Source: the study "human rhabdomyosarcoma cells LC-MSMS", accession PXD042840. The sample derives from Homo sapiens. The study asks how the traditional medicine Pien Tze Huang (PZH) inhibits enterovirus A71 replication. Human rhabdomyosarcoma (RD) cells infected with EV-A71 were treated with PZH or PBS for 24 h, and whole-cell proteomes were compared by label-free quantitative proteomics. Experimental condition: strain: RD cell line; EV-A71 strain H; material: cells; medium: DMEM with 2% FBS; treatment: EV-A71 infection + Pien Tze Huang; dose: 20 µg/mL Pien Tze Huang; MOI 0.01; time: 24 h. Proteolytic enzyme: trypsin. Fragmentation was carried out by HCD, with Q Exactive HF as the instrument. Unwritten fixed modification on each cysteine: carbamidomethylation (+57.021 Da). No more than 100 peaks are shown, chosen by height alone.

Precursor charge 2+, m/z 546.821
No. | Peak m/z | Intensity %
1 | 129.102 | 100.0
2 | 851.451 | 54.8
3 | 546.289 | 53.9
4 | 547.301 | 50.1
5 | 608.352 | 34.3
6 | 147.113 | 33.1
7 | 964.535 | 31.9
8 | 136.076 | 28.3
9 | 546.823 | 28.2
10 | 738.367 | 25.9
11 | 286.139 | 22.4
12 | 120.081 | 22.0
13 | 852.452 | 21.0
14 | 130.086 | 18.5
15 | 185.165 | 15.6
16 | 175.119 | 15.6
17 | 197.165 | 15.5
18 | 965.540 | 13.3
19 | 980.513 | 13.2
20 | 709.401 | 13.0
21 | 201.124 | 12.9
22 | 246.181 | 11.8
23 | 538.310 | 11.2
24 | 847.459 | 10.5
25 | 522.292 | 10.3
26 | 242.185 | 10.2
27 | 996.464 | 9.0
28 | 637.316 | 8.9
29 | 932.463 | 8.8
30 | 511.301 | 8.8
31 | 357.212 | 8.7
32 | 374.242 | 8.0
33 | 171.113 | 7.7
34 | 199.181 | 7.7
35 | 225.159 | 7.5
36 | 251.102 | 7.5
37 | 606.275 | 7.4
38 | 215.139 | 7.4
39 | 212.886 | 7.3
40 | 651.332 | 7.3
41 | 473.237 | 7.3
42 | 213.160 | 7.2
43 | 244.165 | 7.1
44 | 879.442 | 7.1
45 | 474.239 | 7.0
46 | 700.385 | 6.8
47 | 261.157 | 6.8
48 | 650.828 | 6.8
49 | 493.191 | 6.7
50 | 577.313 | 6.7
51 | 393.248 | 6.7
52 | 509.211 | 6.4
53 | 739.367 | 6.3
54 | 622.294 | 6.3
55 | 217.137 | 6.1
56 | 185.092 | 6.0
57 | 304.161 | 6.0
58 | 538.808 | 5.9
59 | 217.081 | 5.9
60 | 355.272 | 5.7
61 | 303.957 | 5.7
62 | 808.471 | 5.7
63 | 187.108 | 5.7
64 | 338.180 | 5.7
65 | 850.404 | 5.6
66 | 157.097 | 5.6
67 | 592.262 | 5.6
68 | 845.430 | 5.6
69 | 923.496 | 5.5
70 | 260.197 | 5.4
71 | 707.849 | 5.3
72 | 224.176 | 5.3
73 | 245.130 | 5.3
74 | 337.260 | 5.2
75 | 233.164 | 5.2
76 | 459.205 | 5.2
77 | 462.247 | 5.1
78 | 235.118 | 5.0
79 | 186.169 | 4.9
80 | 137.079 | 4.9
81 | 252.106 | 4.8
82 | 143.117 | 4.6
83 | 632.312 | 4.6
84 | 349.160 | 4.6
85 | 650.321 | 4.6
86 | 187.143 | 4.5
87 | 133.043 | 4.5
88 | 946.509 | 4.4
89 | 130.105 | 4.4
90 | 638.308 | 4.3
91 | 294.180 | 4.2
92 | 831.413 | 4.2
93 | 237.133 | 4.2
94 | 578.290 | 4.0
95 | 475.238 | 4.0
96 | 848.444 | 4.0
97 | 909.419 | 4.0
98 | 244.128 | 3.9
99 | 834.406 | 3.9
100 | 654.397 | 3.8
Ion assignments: 147.11 (y1) | 246.18 (y2) | 393.25 (y3) | 522.29 (y4) | 637.32 (y5) | 738.37 (y6) | 851.45 (y7) | 964.54 (y8) | 242.19 (b2) | 355.27 (b3) | 700.39 (b6) | 847.46 (b7) | 129.10 (y1-H2O) | 130.09 (y1-NH3) | 224.18 (b2-H2O) | 225.16 (b2-NH3) | 337.26 (b3-H2O) | 538.31 (precursor-NH3 2+) | 459.21 (int(ITDE)) | 493.19 (int(TDEF)) | 120.08 (immonium F) | 130.11 (y1-H2O 13C) | 538.81 (precursor-NH3 2+ 13C) | 739.37 (y6 13C) | 852.45 (y7 13C) | 965.54 (y8 13C)
Putative peptide: KLITDEFVK (firm)
Modifications: none
Bond coverage: 8 of 8
Observed mass: 1091.627 Da